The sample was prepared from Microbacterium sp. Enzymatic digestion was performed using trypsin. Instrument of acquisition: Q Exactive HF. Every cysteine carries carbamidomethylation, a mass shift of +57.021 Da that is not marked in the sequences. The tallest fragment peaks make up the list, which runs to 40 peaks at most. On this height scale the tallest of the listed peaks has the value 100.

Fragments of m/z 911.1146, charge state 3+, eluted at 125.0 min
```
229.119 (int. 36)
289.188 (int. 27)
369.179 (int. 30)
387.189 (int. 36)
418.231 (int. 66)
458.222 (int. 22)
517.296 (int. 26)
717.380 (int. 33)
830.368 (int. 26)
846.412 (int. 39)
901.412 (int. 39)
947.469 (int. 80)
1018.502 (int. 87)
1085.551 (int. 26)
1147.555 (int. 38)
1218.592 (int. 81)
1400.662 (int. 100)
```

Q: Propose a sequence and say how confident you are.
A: LDSAIATGREAAEDLAEATEEAVEAAK (0.99)

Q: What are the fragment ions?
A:
* 229.119 = b2
* 289.188 = y3
* 369.179 = b4-H2O
* 387.189 = b4
* 418.231 = y4
* 517.296 = y5
* 717.380 = y7
* 846.412 = y8
* 947.469 = y9
* 1018.502 = y10
* 1085.551 = b11
* 1147.555 = y11
* 1218.592 = y12
* 1400.662 = b14

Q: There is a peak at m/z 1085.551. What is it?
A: The peak at m/z 1085.551 is the ion b11, which here means the first 11 residues (LDSAIATGREA), charge 1+.

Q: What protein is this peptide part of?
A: Protoporphyrinogen oxidase (F6W70_01310, A0AAD3ZYL8, Microbacterium maritypicum), residues 85 to 111; it is shared, with other genes numbering 2.